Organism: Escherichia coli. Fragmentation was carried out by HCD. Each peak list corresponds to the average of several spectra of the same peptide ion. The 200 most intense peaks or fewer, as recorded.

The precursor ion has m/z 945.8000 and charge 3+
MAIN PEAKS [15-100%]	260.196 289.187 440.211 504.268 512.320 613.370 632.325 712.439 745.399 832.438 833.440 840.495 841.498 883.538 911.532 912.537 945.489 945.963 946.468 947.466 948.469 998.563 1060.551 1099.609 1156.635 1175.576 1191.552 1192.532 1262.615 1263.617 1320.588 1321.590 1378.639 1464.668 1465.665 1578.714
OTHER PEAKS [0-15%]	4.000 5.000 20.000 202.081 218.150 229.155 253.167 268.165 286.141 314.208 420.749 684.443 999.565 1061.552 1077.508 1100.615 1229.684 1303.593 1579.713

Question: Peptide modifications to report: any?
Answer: Yes. Present: formylation on S19.

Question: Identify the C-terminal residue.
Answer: Lysine, symbol K.

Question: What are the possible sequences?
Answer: IRELTVQASTGTNSDSDLS(+27.99)SIQDEIK 0.90 or IRELTVQASTGTNSDSDLSS(+27.99)IQDEIK 0.05

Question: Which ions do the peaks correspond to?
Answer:
int NS 202.081
b2-NH3 253.167
y2 260.196
int LTV 314.208
b7 2+ 420.749
y4 504.268
b4 512.320
b5 613.370
y5 632.325
a6 684.443
b6 712.439
y6 745.399
y7 832.438
y7 M+1 833.440
b7 840.495
b7 M+1 841.498
a8 883.538
b8 911.532
b8 M+1 912.537
y8 947.466
y8 M+1 948.469
b9 998.563
b9 M+1 999.565
y9 1060.551
y9 M+1 1061.552
b10 1099.609
b10 M+1 1100.615
b11 1156.635
y10 1175.576
y11 1262.615
y11 M+1 1263.617
y13 1464.668
y13 M+1 1465.665
y14 1578.714
y14 M+1 1579.713

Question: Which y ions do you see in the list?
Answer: y2, y4, y5, y6, y7, y8, y9, y10, y11, y13 and y14.

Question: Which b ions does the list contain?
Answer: b4, b5, b6, b7, b8, b9, b10 and b11.